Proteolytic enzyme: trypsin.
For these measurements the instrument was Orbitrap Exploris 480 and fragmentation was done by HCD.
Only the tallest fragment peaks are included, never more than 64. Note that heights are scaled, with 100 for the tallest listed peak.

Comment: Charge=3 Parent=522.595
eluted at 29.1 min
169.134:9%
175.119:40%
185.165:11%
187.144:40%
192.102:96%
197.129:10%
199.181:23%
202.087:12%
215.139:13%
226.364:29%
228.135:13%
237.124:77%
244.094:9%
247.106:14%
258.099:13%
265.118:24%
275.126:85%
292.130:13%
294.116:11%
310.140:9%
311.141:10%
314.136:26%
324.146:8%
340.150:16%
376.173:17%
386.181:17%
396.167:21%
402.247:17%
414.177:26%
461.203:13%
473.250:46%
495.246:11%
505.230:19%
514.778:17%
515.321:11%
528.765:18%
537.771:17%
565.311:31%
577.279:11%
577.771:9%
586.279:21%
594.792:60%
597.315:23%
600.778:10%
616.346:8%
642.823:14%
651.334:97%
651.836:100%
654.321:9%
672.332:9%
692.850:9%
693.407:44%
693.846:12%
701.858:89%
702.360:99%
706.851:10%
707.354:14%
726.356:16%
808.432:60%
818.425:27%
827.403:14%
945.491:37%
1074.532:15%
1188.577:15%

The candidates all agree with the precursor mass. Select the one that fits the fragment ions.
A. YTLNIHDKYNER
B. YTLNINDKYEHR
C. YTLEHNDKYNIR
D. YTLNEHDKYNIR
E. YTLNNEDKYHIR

YTLNEHDKYNIR, listed as D. b and y ions with a match: 8 for A, 8 for B, 10 for C, 14 for D and 8 for E.

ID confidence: 99%
Peaks accounted for: 175.119 is y1+ | 187.144 is int(TL-CO) | 197.129 is int(TL-H2O) | 215.139 is int(TL) | 228.135 is int(LN) | 237.124 is a2+ | 244.094 is int(NE) | 247.106 is b2-H2O+ | 265.118 is b2+ | 402.247 is y3+ | 473.250 is y7++ | 528.765 is y8-H2O++ | 537.771 is y8++ | 565.311 is y4+ | 586.279 is y9-NH3++ | 594.792 is y9++ | 642.823 is y10-NH3++ | 651.334 is y10++ | 651.836 is y10++ 13C | 692.850 is y11-H2O++ | 693.407 is y5+ | 701.858 is y11++ | 702.360 is y11++ 13C | 808.432 is y6+ | 945.491 is y7+ | 1074.532 is y8+ | 1188.577 is y9+